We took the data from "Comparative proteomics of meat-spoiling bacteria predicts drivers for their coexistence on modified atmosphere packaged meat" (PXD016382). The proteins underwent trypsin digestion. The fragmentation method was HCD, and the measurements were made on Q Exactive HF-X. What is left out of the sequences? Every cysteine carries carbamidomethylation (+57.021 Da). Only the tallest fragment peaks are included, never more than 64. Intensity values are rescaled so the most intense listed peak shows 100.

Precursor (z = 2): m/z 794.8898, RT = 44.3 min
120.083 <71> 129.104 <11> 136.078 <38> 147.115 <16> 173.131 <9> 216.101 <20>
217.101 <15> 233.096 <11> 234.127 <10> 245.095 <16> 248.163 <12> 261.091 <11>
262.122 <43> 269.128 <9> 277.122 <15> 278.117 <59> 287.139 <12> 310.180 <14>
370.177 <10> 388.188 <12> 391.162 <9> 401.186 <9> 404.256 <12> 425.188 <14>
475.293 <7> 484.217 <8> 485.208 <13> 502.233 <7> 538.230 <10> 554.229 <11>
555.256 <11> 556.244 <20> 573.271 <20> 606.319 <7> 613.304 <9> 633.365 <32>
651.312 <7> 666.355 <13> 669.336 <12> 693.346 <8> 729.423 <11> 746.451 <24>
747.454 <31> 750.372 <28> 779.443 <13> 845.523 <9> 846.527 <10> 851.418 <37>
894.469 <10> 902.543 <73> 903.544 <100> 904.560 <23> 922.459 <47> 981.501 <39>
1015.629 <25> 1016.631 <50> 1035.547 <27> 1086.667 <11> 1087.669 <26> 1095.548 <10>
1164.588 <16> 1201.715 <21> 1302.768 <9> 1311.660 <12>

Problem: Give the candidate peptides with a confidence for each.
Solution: YNFELATGSSAAETK
Estimated confidence: 99%

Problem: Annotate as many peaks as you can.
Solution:
| m/z | ion |
|---|---|
| 120.08 | immonium F |
| 129.10 | y1-H2O |
| 136.08 | immonium Y |
| 147.12 | y1 |
| 248.16 | y2 |
| 261.09 | b2-NH3 |
| 278.12 | b2 |
| 425.19 | b3 |
| 554.23 | b4 |
| 606.32 | y6 |
| 693.35 | y7 |
| 750.37 | y8 |
| 851.42 | y9 |
| 922.46 | y10 |
| 1035.55 | y11 |
| 1164.59 | y12 |
| 1311.66 | y13 |

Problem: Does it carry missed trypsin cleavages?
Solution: None present.

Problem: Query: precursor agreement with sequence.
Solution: The computed m/z is 794.8781; the error is therefore +14.7 ppm.

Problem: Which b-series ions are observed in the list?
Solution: b2, b3 and b4.

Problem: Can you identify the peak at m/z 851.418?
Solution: That peak, m/z 851.418, is y9: the last 9 residues (TGSSAAETK), charge 1+.